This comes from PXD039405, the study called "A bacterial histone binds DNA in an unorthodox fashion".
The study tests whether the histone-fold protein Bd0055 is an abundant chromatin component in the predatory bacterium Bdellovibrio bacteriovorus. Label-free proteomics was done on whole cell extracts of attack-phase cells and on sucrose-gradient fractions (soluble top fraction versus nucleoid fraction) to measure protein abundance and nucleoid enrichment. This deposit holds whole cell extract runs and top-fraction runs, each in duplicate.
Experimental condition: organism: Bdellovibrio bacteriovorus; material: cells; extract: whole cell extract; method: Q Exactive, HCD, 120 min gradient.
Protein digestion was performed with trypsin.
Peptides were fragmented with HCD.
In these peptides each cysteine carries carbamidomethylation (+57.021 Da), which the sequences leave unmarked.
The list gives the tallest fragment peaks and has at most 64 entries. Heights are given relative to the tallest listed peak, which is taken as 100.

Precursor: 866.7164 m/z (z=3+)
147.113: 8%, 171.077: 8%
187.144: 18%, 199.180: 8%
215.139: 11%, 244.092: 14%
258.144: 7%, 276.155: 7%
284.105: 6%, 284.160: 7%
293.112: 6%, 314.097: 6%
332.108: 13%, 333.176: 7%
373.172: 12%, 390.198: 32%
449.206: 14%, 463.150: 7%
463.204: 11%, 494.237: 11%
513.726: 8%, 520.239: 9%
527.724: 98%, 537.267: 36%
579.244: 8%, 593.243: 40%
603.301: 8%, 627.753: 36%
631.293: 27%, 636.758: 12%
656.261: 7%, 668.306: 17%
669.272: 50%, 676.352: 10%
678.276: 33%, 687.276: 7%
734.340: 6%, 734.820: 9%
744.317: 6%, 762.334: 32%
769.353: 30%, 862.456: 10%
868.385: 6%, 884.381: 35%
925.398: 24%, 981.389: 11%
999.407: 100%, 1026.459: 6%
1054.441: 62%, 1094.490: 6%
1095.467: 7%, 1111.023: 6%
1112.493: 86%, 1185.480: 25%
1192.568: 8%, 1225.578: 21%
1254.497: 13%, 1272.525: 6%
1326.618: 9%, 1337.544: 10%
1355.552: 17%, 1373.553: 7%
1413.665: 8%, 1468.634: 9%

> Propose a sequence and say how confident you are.
DAGIHHMYEMSTLIDDTMFNEK (firm)

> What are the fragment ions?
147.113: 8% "y1", 171.077: 8% "?"
187.144: 18% "int TL-CO", 199.180: 8% "?"
215.139: 11% "int TL", 244.092: 14% "b3"
258.144: 7% "y2-H2O", 276.155: 7% "y2"
284.105: 6% "?", 284.160: 7% "?"
293.112: 6% "int YE", 314.097: 6% "int DDT-H2O"
332.108: 13% "int DDT", 333.176: 7% "?"
373.172: 12% "y3-NH3", 390.198: 32% "y3"
449.206: 14% "?", 463.150: 7% "int DDTM"
463.204: 11% "b8^2", 494.237: 11% "b5"
513.726: 8% "?", 520.239: 9% "y4-NH3"
527.724: 98% "b9^2", 537.267: 36% "y4"
579.244: 8% "?", 593.243: 40% "b10^2"
603.301: 8% "a6", 627.753: 36% "b11-H2O^2"
631.293: 27% "b6", 636.758: 12% "b11^2"
656.261: 7% "?", 668.306: 17% "y5"
669.272: 50% "?", 676.352: 10% "?"
678.276: 33% "b12-H2O^2", 687.276: 7% "?"
734.340: 6% "a7", 734.820: 9% "b13-H2O^2"
744.317: 6% "b7-H2O", 762.334: 32% "b7"
769.353: 30% "y6", 862.456: 10% "?"
868.385: 6% "?", 884.381: 35% "y7"
925.398: 24% "b8", 981.389: 11% "y8-H2O"
999.407: 100% "y8", 1026.459: 6% "?"
1054.441: 62% "b9", 1094.490: 6% "y9-H2O"
1095.467: 7% "y9-NH3", 1111.023: 6% "?"
1112.493: 86% "y9", 1185.480: 25% "b10"
1192.568: 8% "?", 1225.578: 21% "y10"
1254.497: 13% "b11-H2O", 1272.525: 6% "?"
1326.618: 9% "y11", 1337.544: 10% "?"
1355.552: 17% "b12-H2O", 1373.553: 7% "b12"
1413.665: 8% "y12", 1468.634: 9% "b13-H2O"

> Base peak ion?
m/z 999.407 = y8; the last 8 residues (DDTMFNEK), charge 1+.

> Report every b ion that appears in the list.
b3, b5, b6, b7, b8, b9, b10, b11 and b12.

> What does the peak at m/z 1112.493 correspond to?
Assignment for m/z 1112.493: y9, i.e. the last 9 residues (IDDTMFNEK), charge 1+.